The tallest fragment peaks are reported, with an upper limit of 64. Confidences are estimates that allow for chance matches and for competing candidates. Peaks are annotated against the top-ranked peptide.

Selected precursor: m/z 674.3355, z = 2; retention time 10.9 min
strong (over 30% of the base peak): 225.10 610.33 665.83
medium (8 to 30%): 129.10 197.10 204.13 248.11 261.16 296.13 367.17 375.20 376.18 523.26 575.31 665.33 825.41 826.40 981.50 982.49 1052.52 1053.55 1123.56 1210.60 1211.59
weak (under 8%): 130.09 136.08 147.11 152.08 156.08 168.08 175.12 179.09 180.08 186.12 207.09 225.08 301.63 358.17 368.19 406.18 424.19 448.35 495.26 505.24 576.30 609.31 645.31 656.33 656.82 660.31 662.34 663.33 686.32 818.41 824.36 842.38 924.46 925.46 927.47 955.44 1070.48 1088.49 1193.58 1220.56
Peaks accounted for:
147.11 y1 +K
204.13 y2 +G
261.16 y3 +G
375.20 y4 +N
575.31 y6 +SI
662.34 y7 +S
825.41 y8 +Y
924.46 y9 +V
981.50 y10 +G
1052.52 y11 +A
1123.56 y12 +A
1210.60 y13 +S
225.10 b2 +HS
296.13 b3 +A
367.17 b4 +A
424.19 b5 +G
523.26 b6 +V
686.32 b7 +Y
129.10 y1-H2O
130.09 y1-NH3
186.12 y2-H2O
358.17 y4-NH3
645.31 y7-NH3
1193.58 y13-NH3
207.09 b2-H2O
406.18 b5-H2O
505.24 b6-H2O
842.38 b9-H2O
1070.48 b11-NH3
197.10 a2
495.26 a6
665.33 prec-H2O++
665.83 prec-NH3++
136.08 Y immonium
925.46 y9 isotope
1211.59 y13 isotope
Sequences that fit:
1) HSAAGVYSSINGGK, very high
Mods: none; Theoretical neutral mass: 1346.6579 Da; Mass error: -1.1 ppm; Backbone bonds with an ion: 12 of 13; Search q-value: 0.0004; Measured neutral mass: 1346.656 Da

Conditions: Peptides were produced with trypsin as the protease. Fragment spectra were generated by HCD and measured on Q Exactive HF.